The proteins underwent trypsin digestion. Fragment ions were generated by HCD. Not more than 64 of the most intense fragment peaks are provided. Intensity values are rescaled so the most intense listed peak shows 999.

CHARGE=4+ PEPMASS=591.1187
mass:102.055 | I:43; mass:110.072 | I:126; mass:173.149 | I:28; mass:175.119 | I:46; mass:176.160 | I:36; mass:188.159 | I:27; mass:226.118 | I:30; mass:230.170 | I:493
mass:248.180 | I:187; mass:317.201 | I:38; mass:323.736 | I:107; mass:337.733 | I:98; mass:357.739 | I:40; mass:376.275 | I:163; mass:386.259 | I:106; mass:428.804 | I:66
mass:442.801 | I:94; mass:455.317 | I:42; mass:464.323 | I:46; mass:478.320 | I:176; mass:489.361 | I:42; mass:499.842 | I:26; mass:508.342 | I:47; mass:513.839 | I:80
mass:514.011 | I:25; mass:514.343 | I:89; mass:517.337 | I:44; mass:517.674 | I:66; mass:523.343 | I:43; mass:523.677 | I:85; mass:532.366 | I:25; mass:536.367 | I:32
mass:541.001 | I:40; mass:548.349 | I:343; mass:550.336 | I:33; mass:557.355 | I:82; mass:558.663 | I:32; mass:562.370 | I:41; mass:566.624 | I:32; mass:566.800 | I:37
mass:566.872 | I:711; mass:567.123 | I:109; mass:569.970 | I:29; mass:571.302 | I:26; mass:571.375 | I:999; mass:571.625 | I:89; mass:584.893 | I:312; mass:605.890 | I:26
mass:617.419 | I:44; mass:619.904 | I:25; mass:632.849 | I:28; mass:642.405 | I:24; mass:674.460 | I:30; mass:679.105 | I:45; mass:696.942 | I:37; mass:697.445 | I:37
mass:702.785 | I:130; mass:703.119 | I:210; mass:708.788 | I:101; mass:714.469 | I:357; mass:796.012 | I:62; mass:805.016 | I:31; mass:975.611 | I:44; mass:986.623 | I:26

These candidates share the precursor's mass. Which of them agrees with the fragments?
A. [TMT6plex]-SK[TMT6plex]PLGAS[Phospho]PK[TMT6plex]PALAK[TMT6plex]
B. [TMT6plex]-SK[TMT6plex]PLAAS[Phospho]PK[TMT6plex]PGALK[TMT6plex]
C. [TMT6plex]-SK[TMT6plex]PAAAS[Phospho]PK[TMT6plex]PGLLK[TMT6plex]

[TMT6plex]-SK[TMT6plex]PLAAS[Phospho]PK[TMT6plex]PGALK[TMT6plex], listed as B. Counting the matched b and y ions gives 6 for A, 14 for B and 6 for C.

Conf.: near certain, 99%
Assignments: y1 = 376.28, y2 = 489.36, y4 = 617.42, y5 = 714.47, y5++ = 357.74, y6++ = 536.37, y7++ = 584.89, b1 = 317.20, b2 = 674.46, b2++ = 337.73, b3++ = 386.26, b4++ = 442.80, b5++ = 478.32, b6++ = 513.84, y5-NH3 = 697.45, b7-H3PO4++ = 548.35, prec-H3PO4++++ = 566.62, internal PGA = 226.12, cleaved tag = 230.17, b6++ iso1 = 514.34